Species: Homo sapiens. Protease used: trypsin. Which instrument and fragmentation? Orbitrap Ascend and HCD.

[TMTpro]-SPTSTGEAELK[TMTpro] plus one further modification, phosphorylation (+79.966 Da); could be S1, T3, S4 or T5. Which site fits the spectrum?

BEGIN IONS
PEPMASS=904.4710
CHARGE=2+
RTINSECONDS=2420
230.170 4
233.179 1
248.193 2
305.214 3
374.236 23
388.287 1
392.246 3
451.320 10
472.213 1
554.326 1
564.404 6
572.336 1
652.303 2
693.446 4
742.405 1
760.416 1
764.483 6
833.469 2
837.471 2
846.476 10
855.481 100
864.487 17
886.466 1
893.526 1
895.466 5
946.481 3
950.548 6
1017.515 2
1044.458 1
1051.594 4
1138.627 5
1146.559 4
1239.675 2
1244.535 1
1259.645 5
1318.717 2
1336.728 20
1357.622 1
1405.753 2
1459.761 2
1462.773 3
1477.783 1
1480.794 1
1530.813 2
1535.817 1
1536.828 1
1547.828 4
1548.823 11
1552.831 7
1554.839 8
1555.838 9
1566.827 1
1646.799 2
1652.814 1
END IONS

The fragment evidence, b(1) at 472.213, y(9) at 1239.675 and y(10) at 1336.728, agrees with S1 but not with T3. The evidence from y(8) at 1138.627, y(9) at 1239.675 and y(10) at 1336.728 fits S1 and not S4. Ion(s) y(7) at 1051.594, y(8) at 1138.627 and y(10) at 1336.728: match for S1, no match for T5. It is on S1, making the peptide [TMTpro]-S[Phospho]PTSTGEAELK[TMTpro].

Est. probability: 99%
What each peak is: whole tag at 305.214; y(1) at 451.320; b(1) at 472.213; y(2) at 564.404; b(3)-H3PO4 at 572.336; b(3)-H2O at 652.303; y(3) at 693.446; b(5)-H3PO4 at 760.416; y(4) at 764.483; parent-H3PO4++ at 855.481; y(5) at 893.526; parent-H2O++ at 895.466; b(7)-H3PO4 at 946.481; y(6) at 950.548; b(8)-H3PO4 at 1017.515; b(7) at 1044.458; y(7) at 1051.594; y(8) at 1138.627; b(9)-H3PO4 at 1146.559; y(9) at 1239.675; b(9) at 1244.535; b(10)-H3PO4 at 1259.645; y(10)-H2O at 1318.717; y(10) at 1336.728; b(10) at 1357.622